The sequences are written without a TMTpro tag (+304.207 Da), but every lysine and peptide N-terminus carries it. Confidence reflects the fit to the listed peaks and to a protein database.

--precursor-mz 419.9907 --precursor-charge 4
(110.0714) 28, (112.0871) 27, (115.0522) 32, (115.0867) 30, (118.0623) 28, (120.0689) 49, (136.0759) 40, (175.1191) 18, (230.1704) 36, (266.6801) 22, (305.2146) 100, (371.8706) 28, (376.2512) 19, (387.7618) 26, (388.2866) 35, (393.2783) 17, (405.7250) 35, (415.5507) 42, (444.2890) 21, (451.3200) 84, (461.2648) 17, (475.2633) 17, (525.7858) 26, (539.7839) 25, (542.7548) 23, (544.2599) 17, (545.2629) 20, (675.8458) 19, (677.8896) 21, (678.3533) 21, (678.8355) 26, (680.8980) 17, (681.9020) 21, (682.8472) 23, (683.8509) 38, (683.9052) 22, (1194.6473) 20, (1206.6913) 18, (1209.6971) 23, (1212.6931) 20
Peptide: ARYDREMK, 99%
PTMs: only the fixed ones
Explained intensity: 32%
Backbone bonds with an ion: 4 of 7
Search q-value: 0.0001
Source protein: High mobility group protein B2 (HMGB2, P26583)
Location: 69-76
Order not shown by the fragments: Y3-D4, R5-M7
Identified fragments:
112.0871,R-NH3 immonium
136.0759,Y immonium
266.6801,b2++
305.2146,whole tag
376.2512,b1
405.7250,b4++
451.3200,y1
475.2633,b5-NH3++
539.7839,b6-NH3++

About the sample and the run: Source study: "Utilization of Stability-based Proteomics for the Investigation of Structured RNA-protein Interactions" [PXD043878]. The sample was prepared from Homo sapiens. LNCaP nuclear lysates treated with RNA ligands; SPROX, TPP or triple helix pulldown; iFASP digestion, TMT 16-plex labelling, offline C18 cleanup; LC-MS/MS on Orbitrap Exploris 480. Digestion was done with trypsin. Acquisition: HCD on Orbitrap Exploris 480.